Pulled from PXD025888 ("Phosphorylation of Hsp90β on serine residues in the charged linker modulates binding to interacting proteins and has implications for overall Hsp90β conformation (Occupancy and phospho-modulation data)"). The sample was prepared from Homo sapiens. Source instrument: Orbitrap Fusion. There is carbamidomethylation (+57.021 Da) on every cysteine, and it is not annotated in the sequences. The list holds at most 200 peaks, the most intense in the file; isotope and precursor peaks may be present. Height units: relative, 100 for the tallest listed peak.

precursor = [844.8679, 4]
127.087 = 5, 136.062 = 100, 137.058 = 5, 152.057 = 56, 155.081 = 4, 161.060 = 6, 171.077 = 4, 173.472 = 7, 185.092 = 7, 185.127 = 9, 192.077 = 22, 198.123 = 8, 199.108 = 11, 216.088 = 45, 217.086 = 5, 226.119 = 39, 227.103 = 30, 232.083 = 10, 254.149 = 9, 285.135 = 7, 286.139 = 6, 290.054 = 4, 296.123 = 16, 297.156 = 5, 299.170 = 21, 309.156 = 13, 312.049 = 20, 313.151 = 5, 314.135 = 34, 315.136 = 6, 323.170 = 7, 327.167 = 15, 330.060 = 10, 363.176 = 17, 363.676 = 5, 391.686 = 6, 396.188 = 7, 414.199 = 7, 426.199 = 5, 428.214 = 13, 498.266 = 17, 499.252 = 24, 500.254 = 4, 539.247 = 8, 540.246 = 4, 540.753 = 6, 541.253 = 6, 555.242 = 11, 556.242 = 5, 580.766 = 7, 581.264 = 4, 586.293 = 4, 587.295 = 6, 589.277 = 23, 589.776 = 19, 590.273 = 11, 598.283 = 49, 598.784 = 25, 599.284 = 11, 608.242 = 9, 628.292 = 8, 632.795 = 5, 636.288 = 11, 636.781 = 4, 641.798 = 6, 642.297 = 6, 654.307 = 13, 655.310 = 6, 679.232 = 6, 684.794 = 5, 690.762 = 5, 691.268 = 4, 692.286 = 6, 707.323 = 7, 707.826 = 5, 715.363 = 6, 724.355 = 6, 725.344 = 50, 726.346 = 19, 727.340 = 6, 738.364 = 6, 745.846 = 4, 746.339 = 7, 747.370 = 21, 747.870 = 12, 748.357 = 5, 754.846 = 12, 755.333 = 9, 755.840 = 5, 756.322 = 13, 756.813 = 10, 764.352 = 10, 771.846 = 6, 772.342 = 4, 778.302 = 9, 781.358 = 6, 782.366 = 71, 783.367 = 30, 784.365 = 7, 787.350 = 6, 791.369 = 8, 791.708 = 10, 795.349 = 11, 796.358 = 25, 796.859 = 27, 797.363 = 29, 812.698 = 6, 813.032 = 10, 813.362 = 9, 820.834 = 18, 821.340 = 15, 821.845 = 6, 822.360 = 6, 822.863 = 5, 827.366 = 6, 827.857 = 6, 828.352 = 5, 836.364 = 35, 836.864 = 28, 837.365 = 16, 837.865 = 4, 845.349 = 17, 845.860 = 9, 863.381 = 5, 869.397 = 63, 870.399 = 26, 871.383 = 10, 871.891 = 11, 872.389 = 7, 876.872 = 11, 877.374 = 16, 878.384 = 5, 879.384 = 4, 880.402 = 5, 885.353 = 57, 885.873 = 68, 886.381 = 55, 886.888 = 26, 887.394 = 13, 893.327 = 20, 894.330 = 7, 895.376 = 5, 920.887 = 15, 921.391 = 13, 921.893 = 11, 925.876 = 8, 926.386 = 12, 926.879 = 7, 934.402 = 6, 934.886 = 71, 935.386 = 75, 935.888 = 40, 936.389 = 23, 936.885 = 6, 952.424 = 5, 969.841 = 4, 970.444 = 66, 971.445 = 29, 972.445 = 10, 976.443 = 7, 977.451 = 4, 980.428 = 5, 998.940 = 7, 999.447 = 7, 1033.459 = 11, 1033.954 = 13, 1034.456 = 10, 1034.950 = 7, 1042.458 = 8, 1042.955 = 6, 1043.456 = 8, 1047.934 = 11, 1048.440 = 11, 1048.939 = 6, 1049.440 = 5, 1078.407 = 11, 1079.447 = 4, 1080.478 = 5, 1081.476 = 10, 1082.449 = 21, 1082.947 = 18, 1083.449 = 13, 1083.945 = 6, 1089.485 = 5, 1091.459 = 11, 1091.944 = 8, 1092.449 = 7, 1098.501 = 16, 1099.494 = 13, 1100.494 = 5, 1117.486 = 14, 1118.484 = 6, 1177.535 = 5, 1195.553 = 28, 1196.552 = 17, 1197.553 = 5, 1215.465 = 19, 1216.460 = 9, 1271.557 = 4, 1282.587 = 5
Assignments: 185.127 y1 | 299.170 y2 | 428.214 y3 | 499.252 y4 | 628.292 y5 | 725.344 y6 | 363.176 y6^2 | 782.366 y7 | 391.686 y7^2 | 869.397 y8 | 970.444 y9 | 1098.501 y10 | 1195.553 y11 | 598.283 y11^2 | 1282.587 y12 | 641.798 y12^2 | 754.846 y14^2 | 254.149 b2 | 679.232 b5 | 778.302 b6 | 893.327 b7 | 1078.407 b9 | 1215.465 b10 | 608.242 b10^2 | 692.286 b12^2 | 820.834 b14^2 | 885.353 b15^2 | 934.886 b16^2 | 1047.934 b18^2 | 1091.459 b19^2 | 764.352 y7-18 | 426.199 y8-18^2 | 540.753 y10-18^2 | 589.277 y11-18^2 | 632.795 y12-18^2 | 745.846 y14-18^2 | 746.339 y14-17^2 | 323.170 b3-98 | 795.349 b7-98 | 980.428 b9-98 | 1117.486 b10-98 | 771.846 b14-98^2 | 836.364 b15-98^2 | 925.876 b16-18^2 | 998.940 b18-98^2 | 1042.458 b19-98^2 | 1082.449 b19-18^2 | 127.087 internal GP-28 | 155.081 internal GP | 185.092 internal SP | 198.123 internal PQ-28 | 199.108 internal PE-28 | 217.086 internal ES | 226.119 internal PQ | 227.103 internal PE | 296.123 internal PES-18 | 297.156 internal PAQ | 309.156 internal PQT-18 | 313.151 internal SPQ | 314.135 internal PES | 327.167 internal PQT | 414.199 internal SPQT | 539.247 internal PESPQ | 555.242 internal PAQEE | 654.307 internal PAQEEV | 315.136 internal PES+i | 363.676 y6^2+i | 500.254 y4+i | 540.246 internal PESPQ+i | 541.253 y10-18^2+i | 556.242 internal PAQEE+i | 589.776 y11-18^2+i | 590.273 y11-18^2+2i | 598.784 y11^2+i | 599.284 y11^2+2i | 642.297 y12^2+i | 655.310 internal PAQEEV+i | 726.346 y6+i | 727.340 y6+2i | 772.342 b14-98^2+i | 783.367 y7+i | 784.365 y7+2i | 821.340 b14^2+i | 821.845 b14^2+2i | 836.864 b15-98^2+i | 837.365 b15-98^2+2i | 837.865 b15-98^2+3i | 870.399 y8+i | 894.330 b7+i | 926.386 b16-18^2+i | 926.879 b16-18^2+2i | 935.386 b16^2+i | 935.888 b16^2+2i | 936.389 b16^2+3i | 971.445 y9+i | 972.445 y9+2i | 999.447 b18-98^2+i | 1042.955 b19-98^2+i | 1043.456 b19-98^2+2i | 1048.440 b18^2+i | 1048.939 b18^2+2i | 1049.440 b18^2+3i | 1082.947 b19-18^2+i | 1083.449 b19-18^2+2i | 1083.945 b19-18^2+3i | 1091.944 b19^2+i | 1092.449 b19^2+2i | 1099.494 y10+i | 1100.494 y10+2i | 1118.484 b10-98+i | 1196.552 y11+i | 1197.553 y11+2i | 1216.460 b10+i
Peptide: R(+10)SS(ph)EEVDGQHPAQEEVPESPQTSGPEAENR(+10) (medium) or R(+10)S(ph)SEEVDGQHPAQEEVPESPQTSGPEAENR(+10) (very low)
The fragments leave the site open.
From protein: CapZ-interacting protein (RCSD1, Q6JBY9)
Residues: 266-295
Taxon: Homo sapiens
Observed mass: 3375.442 Da